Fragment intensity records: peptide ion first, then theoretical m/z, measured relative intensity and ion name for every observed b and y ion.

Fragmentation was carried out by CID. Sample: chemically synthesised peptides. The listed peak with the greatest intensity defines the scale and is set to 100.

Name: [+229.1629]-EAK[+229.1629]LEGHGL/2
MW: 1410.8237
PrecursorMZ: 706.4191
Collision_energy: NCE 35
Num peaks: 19
326.182 5 y3
359.213 10 b1
383.204 7 y4
430.250 4 b2
450.800 9 b4^2
491.798 2 y7^2
512.246 5 y5
515.321 38 b5^2
527.316 3 y8^2
543.832 19 b6^2
612.361 100 b7^2
625.330 7 y6
640.872 90 b8^2
787.508 10 b3
900.592 8 b4
982.588 9 y7
1029.635 22 b5
1053.625 12 y8
1086.656 9 b6

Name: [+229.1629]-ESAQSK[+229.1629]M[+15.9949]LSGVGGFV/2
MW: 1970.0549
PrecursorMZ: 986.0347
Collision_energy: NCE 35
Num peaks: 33
359.213 5 b1
379.198 2 y4
446.245 6 b2
478.266 2 y5
517.282 7 b3
535.287 3 y6
618.837 9 b7^2
620.352 1 y10^2
622.320 5 y7
645.341 11 b4
675.379 14 b8^2
718.895 22 b9^2
732.373 6 b5
735.404 5 y8
747.405 30 b10^2
763.416 4 y13^2
796.940 87 b11^2
806.932 2 y14^2
825.450 37 b12^2
853.961 45 b13^2
882.439 12 y9
927.495 100 b14^2
1089.630 12 b6
1236.666 7 b7
1239.697 4 y10
1326.729 8 y11
1349.750 10 b8
1436.782 6 b9
1454.787 4 y12
1493.803 2 b10
1525.825 3 y13
1592.872 1 b11
1612.857 5 y14

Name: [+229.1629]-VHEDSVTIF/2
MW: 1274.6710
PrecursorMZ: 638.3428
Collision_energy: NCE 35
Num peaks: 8
279.170 7 y2
399.203 4 b5^2
448.737 14 b6^2
499.261 100 b7^2
555.803 39 b8^2
710.367 4 b4
896.468 25 b6
997.515 18 b7

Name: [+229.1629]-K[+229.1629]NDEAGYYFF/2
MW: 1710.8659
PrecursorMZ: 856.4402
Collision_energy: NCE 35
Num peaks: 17
313.155 2 y2
476.218 1 y3
508.792 3 b5^2
537.303 10 b6^2
587.428 2 b1
618.835 37 b7^2
700.367 55 b8^2
701.471 15 b2
767.340 1 y6
773.901 100 b9^2
816.498 13 b3
896.383 2 y7
945.541 2 b4
1016.578 2 b5
1073.599 3 b6
1236.662 6 b7
1399.726 3 b8

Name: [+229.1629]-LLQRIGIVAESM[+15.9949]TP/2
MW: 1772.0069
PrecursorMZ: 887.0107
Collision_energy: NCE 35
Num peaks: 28
343.254 9 b1
456.338 9 b2
512.347 3 b7^2
561.882 6 b8^2
580.228 6 y5
584.397 6 b3
597.400 6 b9^2
651.265 3 y6
659.345 3 y12^2
661.922 53 b10^2
705.438 31 b11^2
715.887 12 y13^2
740.498 28 b4
750.334 6 y7
778.955 66 b12^2
829.479 100 b13^2
853.582 12 b5
863.418 12 y8
910.604 3 b6
1023.688 16 b7
1033.523 3 y10
1122.756 22 b8
1189.625 6 y11
1193.793 9 b9
1322.836 12 b10
1409.868 6 b11
1430.767 6 y13
1556.903 3 b12

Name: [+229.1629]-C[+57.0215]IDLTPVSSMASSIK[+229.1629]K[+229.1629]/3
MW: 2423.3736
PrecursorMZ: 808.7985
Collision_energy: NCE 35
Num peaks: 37
367.270 5 y2^2
376.276 28 y1
390.201 20 b1
423.812 5 y3^2
467.328 11 y4^2
503.285 10 b2
510.845 8 y5^2
546.363 11 y6^2
611.883 7 y7^2
618.312 97 b3
655.399 16 y8^2
698.915 26 y9^2
731.396 33 b4
733.534 36 y2
748.450 13 y10^2
796.976 56 y11^2
832.444 75 b5
846.618 16 y3
847.500 33 y12^2
904.042 100 y13^2
929.496 5 b6
933.650 21 y4
961.555 33 y14^2
1018.097 26 y15^2
1020.682 30 y5
1025.060 39 b15^2
1028.565 15 b7
1091.719 25 y6
1115.597 7 b8
1202.629 3 b9
1222.759 5 y7
1309.791 7 y8
1333.669 3 b10
1396.823 8 y9
1404.706 3 b11
1495.892 2 y10
1592.945 10 y11

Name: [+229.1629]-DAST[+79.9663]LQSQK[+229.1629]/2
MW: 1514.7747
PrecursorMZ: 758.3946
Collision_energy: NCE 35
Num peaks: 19
345.197 30 b1
360.216 4 y4^2
376.276 42 y1
416.234 53 b2
416.758 9 y5^2
503.266 30 b3
504.334 17 y2
507.265 4 y6^2
550.781 6 y7^2
586.300 99 y8^2
591.366 36 y3
684.280 12 b4
719.425 56 y4
832.509 100 y5
925.423 18 b6
1012.455 5 b7
1013.523 5 y6
1140.514 8 b8
1171.592 25 y8

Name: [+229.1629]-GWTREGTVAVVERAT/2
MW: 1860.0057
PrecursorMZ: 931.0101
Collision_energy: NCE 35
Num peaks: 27
347.204 10 y3
473.271 5 b2
558.804 2 b8^2
574.319 2 b3
575.315 5 y5
594.322 15 b9^2
643.856 18 b10^2
644.354 2 y12^2
674.383 2 y6
693.391 18 b11^2
694.878 2 y13^2
730.420 10 b4
745.420 5 y7
757.912 25 b12^2
787.918 8 y14^2
835.962 100 b13^2
844.489 18 y8
859.462 25 b5
871.481 77 b14^2
1002.558 22 y10
1116.600 5 b8
1131.600 8 y11
1187.637 8 b9
1286.705 12 b10
1287.702 5 y12
1385.774 8 b11
1514.816 25 b12

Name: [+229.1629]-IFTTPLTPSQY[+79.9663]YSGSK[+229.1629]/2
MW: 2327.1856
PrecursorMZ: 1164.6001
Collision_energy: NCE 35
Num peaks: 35
343.254 8 b1
376.276 5 y1
463.308 3 y2
490.323 20 b2
520.329 7 y3
591.370 27 b3
607.361 8 y4
663.302 4 y9^2
692.418 71 b4
713.826 1 y10^2
770.425 8 y5
789.471 2 b5
818.895 5 y12^2
869.419 1 y13^2
902.555 36 b6
993.477 2 y15^2
1003.603 75 b7
1013.454 6 y6
1100.655 6 b8
1141.513 3 y7
1187.687 2 b9
1228.545 24 y8
1315.746 4 b10
1325.598 100 y9
1426.645 20 y10
1539.729 12 y11
1558.776 2 b11
1636.782 77 y12
1721.839 3 b12
1737.830 7 y13
1808.871 1 b13
1838.877 7 y14
1865.892 1 b14
1952.924 2 b15
1985.946 9 y15

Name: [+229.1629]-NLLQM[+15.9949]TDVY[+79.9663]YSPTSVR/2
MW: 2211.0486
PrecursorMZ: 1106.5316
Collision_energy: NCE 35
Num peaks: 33
344.213 19 b1
361.219 5 y3
457.297 35 b2
462.267 5 y4
526.726 1 y8^2
559.320 35 y5
570.381 53 b3
633.774 2 y10^2
646.352 31 y6
684.298 3 y11^2
698.440 55 b4
757.815 1 y12^2
809.415 29 y7
821.845 4 y13^2
845.475 18 b5
878.387 5 y14^2
946.523 16 b6
1052.445 94 y8
1061.550 89 b7
1151.513 100 y9
1160.618 29 b8
1266.540 25 y10
1367.588 32 y11
1403.648 13 b9
1514.623 15 y12
1566.711 16 b10
1642.682 1 y13
1653.743 6 b11
1750.796 2 b12
1755.766 14 y14
1851.844 3 b13
1868.850 7 y15
1938.876 2 b14

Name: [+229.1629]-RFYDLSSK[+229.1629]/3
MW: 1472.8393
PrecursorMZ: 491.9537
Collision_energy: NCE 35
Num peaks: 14
193.639 1 b1^2
267.173 1 b2^2
348.705 2 b3^2
376.276 12 y1
406.219 100 b4^2
463.308 27 y2
471.261 8 y6^2
506.277 7 b6^2
549.793 3 b7^2
550.340 21 y3
663.424 44 y4
778.451 1 y5
811.430 2 b4
924.514 1 b5

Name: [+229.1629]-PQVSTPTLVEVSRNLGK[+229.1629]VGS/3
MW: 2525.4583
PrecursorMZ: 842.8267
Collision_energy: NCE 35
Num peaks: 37
452.277 2 y7^2
455.282 34 b2
530.327 5 y8^2
554.350 36 b3
573.843 7 y9^2
619.398 9 y4
623.377 50 y10^2
641.382 30 b4
676.419 36 y5
687.899 11 y11^2
737.433 14 y12^2
742.430 50 b5
789.503 70 y6
793.975 11 y13^2
812.467 39 b13^2
869.488 20 b14^2
893.025 57 y15^2
903.546 25 y7
926.031 14 b15^2
940.530 16 b7
943.549 30 y16^2
954.541 7 b16^2
987.065 100 y17^2
1036.599 45 y18^2
1053.614 27 b8
1059.647 5 y8
1100.629 18 y19^2
1133.170 14 b17^2
1146.679 11 y9
1152.683 18 b9
1245.748 7 y10
1281.725 25 b10
1374.790 9 y11
1380.794 7 b11
1467.826 2 b12
1473.859 5 y12
1785.043 9 y15